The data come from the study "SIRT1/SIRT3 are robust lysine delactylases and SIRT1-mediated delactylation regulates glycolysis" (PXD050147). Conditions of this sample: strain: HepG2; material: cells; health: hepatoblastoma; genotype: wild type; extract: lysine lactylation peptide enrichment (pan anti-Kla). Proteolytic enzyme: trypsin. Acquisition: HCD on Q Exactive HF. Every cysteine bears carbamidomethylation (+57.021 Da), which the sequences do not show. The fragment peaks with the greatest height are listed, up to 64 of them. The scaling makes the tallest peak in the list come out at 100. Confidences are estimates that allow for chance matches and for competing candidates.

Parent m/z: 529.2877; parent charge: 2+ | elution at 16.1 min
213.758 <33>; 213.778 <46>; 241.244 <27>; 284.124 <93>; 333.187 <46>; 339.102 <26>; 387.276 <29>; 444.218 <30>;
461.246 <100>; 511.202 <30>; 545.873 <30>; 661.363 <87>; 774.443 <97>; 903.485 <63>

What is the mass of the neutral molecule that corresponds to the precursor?
Taking the proton mass 1.00728 off the m/z and then multiplying by 2 gives 1056.561 Da.

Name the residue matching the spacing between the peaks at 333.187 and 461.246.
Between the peaks lies a gap of 128.059, matching glutamine (Q), for which the residue mass is 128.059.

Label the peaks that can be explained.
ion	m/z
y3 +ASR	333.187
y4 +Q	461.246
y5 +K(lac)	661.363
y6 +L	774.443
y7 +E	903.485
b3 +GPE	284.124
y4-NH3	444.218

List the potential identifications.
{"GPELK(lac)QASR": "very likely, 90%"}

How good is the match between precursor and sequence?
Theoretical m/z 529.2855; mass error +4.2 ppm.

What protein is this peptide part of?
Transcription elongation factor SPT6 (SUPT6H, Q7KZ85), residues 512 to 520.

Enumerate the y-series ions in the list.
y3, y4, y5, y6 and y7.